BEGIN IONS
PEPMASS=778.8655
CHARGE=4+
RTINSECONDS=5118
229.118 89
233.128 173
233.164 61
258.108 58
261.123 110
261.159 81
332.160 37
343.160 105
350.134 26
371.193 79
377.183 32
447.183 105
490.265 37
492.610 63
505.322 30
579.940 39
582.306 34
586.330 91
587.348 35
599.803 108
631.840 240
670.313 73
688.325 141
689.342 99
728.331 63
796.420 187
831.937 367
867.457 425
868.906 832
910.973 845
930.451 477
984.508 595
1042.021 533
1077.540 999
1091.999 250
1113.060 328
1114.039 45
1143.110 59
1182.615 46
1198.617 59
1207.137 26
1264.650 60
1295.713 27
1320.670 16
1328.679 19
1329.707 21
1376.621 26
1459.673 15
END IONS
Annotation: y8²⁺ = 599.803, y12²⁺ = 868.906, y16²⁺ = 1091.999, y16³⁺ = 728.331, b6 = 688.325, b8 = 930.451, b12 = 1376.621, y10-NH3 = 1459.673, b6-H2O = 670.313, internal PYA = 332.160, internal YAD = 350.134
Suggested sequence: DVRDTTLEPYADPYYDYEIERFWR (0.60) or something unlisted (0.40)
Observed mass: 3111.433 Da

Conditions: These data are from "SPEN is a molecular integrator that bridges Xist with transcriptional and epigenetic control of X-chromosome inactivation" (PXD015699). Sample source (organism): Mus musculus. Proteins were cut into peptides with trypsin. Instrument: Q Exactive HF-X; fragmentation: HCD.